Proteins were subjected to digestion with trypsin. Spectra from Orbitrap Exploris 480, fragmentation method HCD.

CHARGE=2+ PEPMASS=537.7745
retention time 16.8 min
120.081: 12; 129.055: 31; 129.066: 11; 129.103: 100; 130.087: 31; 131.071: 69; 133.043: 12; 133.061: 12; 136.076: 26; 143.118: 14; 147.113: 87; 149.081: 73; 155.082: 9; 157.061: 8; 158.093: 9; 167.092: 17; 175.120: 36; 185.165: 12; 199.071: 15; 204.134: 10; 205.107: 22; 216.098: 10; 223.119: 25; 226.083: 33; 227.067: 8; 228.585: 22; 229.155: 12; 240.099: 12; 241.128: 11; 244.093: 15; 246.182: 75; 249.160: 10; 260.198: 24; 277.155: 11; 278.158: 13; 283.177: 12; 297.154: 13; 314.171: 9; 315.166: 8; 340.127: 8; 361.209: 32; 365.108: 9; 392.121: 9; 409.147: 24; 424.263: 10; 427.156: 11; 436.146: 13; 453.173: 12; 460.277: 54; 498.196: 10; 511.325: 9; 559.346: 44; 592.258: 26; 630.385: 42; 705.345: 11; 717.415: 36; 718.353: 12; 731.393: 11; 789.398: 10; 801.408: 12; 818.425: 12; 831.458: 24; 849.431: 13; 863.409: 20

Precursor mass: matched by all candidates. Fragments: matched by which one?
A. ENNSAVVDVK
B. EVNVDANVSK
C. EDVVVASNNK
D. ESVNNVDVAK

A

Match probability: 0.99
Peak labels: y1 +K 147.113, y2 +V 246.182, y3 +D 361.209, y4 +V 460.277, y5 +V 559.346, y6 +A 630.385, y7 +S 717.415, y8 +N 831.458, b2 +EN 244.093, y1-H2O 129.103, y1-NH3 130.087, y2-NH3 229.155, b2-H2O 226.083, b2-NH3 227.067, b3-H2O 340.127, b4-H2O 427.156, b5-H2O 498.196, a2 216.098, internal VVD 314.171